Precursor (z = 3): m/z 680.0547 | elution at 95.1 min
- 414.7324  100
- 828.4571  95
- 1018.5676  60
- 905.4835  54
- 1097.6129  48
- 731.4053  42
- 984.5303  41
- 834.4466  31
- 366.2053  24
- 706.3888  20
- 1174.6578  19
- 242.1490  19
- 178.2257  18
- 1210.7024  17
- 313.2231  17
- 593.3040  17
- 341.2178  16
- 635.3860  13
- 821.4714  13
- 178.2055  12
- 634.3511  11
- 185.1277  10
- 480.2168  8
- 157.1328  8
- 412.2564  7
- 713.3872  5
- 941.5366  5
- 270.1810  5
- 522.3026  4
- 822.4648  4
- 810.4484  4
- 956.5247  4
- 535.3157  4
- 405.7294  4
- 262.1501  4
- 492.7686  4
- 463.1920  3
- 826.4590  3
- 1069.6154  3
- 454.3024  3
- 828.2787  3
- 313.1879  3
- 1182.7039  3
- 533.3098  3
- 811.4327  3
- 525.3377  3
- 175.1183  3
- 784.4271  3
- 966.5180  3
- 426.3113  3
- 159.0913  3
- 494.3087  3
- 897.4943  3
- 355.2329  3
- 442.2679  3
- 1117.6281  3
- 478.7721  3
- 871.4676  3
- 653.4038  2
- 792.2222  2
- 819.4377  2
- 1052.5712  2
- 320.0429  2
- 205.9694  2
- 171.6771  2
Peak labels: 175.1183 is y1, 262.1501 is y2, 634.3511 is y6, 731.4053 is y7, 366.2053 is y7(2+), 828.4571 is y8, 414.7324 is y8(2+), 941.5366 is y9, 522.3026 is b5, 635.3860 is b6, 821.4714 is b7, 984.5303 is b8, 492.7686 is b8(2+), 1097.6129 is b9, 1210.7024 is b10, 713.3872 is y7-H2O, 810.4484 is y8-H2O, 811.4327 is y8-NH3, 405.7294 is y8-H2O(2+), 966.5180 is b8-H2O, 494.3087 is a5, 1069.6154 is a9, 1182.7039 is a10, 157.1328 is int(LA-CO), 185.1277 is int(LA), 159.0913 is imm(W)
First choice: SLAIHLWYLLPPTASISR (very high, 99%)
PTMs: none
Formula: C97H152N24O24
Calculated mass: 2037.1411 Da
Bond coverage: 10 of 17
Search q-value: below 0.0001
Neutral mass: 2037.142 Da
Order taken from the database: S1-H5, T13-I16

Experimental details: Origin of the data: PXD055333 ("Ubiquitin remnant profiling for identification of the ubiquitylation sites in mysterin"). The sample was sourced from Homo sapiens. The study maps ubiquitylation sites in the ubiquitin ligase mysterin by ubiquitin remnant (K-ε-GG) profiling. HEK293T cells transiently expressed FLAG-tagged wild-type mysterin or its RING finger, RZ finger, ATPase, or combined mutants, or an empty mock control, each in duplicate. Protease used: trypsin. MS/MS on Orbitrap Fusion Lumos, fragmentation by HCD.